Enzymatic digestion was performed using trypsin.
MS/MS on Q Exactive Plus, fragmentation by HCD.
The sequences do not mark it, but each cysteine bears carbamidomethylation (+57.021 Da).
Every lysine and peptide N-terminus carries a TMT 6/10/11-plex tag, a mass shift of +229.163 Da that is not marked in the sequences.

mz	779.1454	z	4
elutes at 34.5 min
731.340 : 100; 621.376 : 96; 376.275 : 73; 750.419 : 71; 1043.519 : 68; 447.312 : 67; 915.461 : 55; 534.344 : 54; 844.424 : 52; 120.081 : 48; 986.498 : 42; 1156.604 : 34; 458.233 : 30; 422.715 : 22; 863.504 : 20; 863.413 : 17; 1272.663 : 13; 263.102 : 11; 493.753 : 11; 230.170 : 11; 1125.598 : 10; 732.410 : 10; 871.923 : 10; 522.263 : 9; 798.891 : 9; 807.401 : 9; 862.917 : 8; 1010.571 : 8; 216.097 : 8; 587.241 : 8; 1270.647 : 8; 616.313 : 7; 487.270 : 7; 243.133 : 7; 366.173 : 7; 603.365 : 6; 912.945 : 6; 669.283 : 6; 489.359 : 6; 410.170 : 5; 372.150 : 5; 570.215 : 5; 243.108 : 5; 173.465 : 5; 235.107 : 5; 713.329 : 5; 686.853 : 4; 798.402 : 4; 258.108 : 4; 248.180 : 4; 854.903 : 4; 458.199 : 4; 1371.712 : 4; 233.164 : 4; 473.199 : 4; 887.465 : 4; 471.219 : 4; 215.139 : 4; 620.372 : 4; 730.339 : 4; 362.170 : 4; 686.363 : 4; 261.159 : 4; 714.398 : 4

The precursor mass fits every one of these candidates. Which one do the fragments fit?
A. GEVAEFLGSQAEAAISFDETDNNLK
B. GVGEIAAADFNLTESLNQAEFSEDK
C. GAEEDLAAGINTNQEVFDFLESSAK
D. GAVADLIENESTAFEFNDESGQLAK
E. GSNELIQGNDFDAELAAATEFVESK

Answer: C, GAEEDLAAGINTNQEVFDFLESSAK. Matched b and y ions: 3 for A, 1 for B, 18 for C, 3 for D and 3 for E.

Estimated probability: 99%
Annotated peaks:
376.275  y1
447.312  y2
534.344  y3
621.376  y4
750.419  y5
863.504  y6
1010.571  y7
1125.598  y8
1272.663  y9
487.270  b3
616.313  b4
731.340  b5
844.424  b6
915.461  b7
986.498  b8
1043.519  b9
1156.604  b10
1270.647  b11
603.365  y4-H2O
732.410  y5-H2O
713.329  b5-H2O
887.465  a7
215.139  internal LE-CO
216.097  internal NT
233.164  internal FL-CO
235.107  internal FD-CO
243.108  internal NQ
243.133  internal LE
258.108  internal QE
261.159  internal FL
263.102  internal FD
362.170  internal VFD
372.150  internal NQE
410.170  internal FDF
458.199  internal NTNQ
471.219  internal NQEV
473.199  internal TNQE
120.081  immonium F
230.170  cleaved tag